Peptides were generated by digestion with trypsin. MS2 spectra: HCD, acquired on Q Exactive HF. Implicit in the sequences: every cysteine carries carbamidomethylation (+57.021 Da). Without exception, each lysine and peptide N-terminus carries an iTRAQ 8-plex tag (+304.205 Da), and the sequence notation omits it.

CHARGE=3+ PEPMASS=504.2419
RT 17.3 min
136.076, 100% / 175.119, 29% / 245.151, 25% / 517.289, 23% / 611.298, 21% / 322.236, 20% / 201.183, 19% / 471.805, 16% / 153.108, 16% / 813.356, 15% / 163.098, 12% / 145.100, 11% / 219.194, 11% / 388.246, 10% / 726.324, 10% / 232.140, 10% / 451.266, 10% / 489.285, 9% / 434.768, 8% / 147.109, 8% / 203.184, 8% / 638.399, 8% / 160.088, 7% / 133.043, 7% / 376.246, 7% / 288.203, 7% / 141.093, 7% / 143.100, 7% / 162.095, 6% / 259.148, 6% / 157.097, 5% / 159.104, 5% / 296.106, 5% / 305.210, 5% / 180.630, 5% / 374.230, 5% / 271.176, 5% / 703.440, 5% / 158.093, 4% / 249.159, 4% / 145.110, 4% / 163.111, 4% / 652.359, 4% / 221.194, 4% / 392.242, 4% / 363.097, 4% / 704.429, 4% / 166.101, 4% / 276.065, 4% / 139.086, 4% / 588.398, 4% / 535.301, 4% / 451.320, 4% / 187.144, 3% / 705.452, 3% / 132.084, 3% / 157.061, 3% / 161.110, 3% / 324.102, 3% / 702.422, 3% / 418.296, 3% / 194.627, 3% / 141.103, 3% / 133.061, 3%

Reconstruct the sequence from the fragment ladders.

The neutral mass is 1509.704 Da for the 3+ precursor at m/z 504.2419.

y series, read from the C-terminus, starting from water plus a proton (19.018):
y1 175.119: +156.101 = R
y2 288.203: +113.084 = L/I
y3 451.266: +163.063 = Y
y4 611.298: +160.032 = C(+57.02)
y5 726.324: +115.026 = D
y6 813.356: +87.032 = S
From the final y ion to the whole peptide (MH+): 697.36 = an unread stretch

These steps get as far as (697.36 Da)SDCYLR, leaving the gaps open. Leu and Ile weigh the same, so both are written L.

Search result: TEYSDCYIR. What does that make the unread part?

- [+304.2054]-TEY: calculated 697.359, observed 697.36
Total: 1509.708 Da calculated, 1509.704 Da from the precursor.

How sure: 99%
Peak identities: 175.119 [y1] | 288.203 [y2] | 451.266 [y3] | 611.298 [y4] | 726.324 [y5] | 813.356 [y6] | 535.301 [b2] | 158.093 [y1-NH3] | 271.176 [y2-NH3] | 517.289 [b2-H2O] | 363.097 [int. SDC] | 133.043 [immonium C(cam)] | 136.076 [immonium Y]